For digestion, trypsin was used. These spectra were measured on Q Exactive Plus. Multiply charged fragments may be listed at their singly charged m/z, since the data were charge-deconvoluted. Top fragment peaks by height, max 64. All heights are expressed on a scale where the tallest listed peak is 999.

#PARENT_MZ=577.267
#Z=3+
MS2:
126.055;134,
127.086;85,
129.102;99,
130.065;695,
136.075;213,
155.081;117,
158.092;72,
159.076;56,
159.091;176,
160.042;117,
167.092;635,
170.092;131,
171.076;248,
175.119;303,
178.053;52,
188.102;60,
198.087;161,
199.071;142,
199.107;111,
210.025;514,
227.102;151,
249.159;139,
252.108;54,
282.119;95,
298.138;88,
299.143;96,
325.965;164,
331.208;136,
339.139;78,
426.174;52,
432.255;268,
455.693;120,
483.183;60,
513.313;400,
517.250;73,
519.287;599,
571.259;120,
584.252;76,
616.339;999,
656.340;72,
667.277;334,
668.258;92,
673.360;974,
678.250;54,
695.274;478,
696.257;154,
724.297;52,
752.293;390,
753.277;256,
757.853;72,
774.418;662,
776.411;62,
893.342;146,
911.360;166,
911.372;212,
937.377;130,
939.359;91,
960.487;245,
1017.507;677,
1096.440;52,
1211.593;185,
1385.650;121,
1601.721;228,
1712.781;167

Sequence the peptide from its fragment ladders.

Precursor: m/z 577.267; charge: 3+; neutral mass: 1728.779 Da.

We read the y series from the C-terminus, starting from water plus a proton (19.018):
y1 175.119: +156.101 = R
y? 331.208: +156.089 = a gap (could be R, or G + V, in either order)
y? 432.255: +101.047 = T
y? 519.287: +87.032 = S
y? 616.339: +97.052 = P
y? 673.360: +57.021 = G
y? 960.487: +287.127 = a gap (could be M + R, or T + W, in either order)
y? 1017.507: +57.020 = G
y? 1211.593: +194.086 = H(+57.02)
y? 1385.650: +174.057 = maybe S + S
y? 1601.721: +216.071 = a gap (could be D + T, or E + S, in either order)
Subtracting the last y ion from MH+: 128.07 = Q

These singly charged ions give only part of the sequence: Q{216.071}{174.057}H[Carbamidomethyl]G{287.127}GPST{156.089}R.

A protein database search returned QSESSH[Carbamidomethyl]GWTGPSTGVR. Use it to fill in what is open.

Gap 216.071 -> SE (216.075)
Gap 174.057 -> SS (174.064)
Gap 287.127 -> WT (287.127)
Gap 156.089 -> GV (156.090)
The whole peptide comes to 1728.782 Da, against 1728.779 measured.

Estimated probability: 85%
Assigned peaks:
616.339,y6+
673.360,y7+
1017.507,y10+
519.287,y5+
695.274,b6-H2O+
752.293,b7-H2O+
175.119,y1+
432.255,y4+
753.277,b7-NH3+
960.487,y9+
1601.721,y15+
1211.593,y11+
159.091,W immonium
198.087,b2-H2O+
696.257,b6-NH3+
199.071,b2-NH3+
331.208,y3+
1385.650,y13+
571.259,prec-H2O+++
155.081,int(GP)
282.119,int(SH[Carbamidomethyl])
939.359,b8-NH3+
127.086,int(GP-CO)
339.139,int(SH[Carbamidomethyl]G)
158.092,y1-NH3+
656.340,y7-NH3+
757.853,y14++
188.102,a2+
159.076,int(TG)
252.108,int(H[Carbamidomethyl]G)
426.174,int(SSH[Carbamidomethyl]G)
1096.440,b10-H2O+